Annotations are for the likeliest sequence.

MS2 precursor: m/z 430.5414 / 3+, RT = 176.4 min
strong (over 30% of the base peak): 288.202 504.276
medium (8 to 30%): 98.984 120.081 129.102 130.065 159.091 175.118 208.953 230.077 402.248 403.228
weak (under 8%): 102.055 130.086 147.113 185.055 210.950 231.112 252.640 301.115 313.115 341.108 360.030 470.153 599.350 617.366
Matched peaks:
m/z 175.118: y1
m/z 288.202: y2
m/z 403.228: y3
m/z 504.276: y4
m/z 252.640: y4 2+
m/z 617.366: y5
m/z 230.077: b2
m/z 301.115: b3
m/z 599.350: y5-H2O
m/z 341.108: b4-NH3
m/z 470.153: b5-NH3
m/z 102.055: Imm-E
m/z 159.091: Imm-W
Peptide candidates:
1. DNAGEWLTDLR	99%
Mods: none; Molecular formula: C55H84N16O20; Theoretical neutral mass: 1288.6048 Da; Precursor error: -1.9 ppm; Bond coverage: 7 of 10; Protein match: Phenylalanine--tRNA ligase beta subunit (pheT, Q88K22); Organism: Pseudomonas putida; Neutral mass: 1288.602 Da

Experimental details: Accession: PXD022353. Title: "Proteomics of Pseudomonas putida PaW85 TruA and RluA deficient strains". The origin of the sample is Pseudomonas putida KT2440. The sample: strain: PaW85 (KT2440 isogenic); material: whole cells; genotype: rluA deletion; medium: M9 glucose + casamino acids; time: mid-log phase. Cleavage enzyme: trypsin. Instrument used: LTQ Orbitrap XL.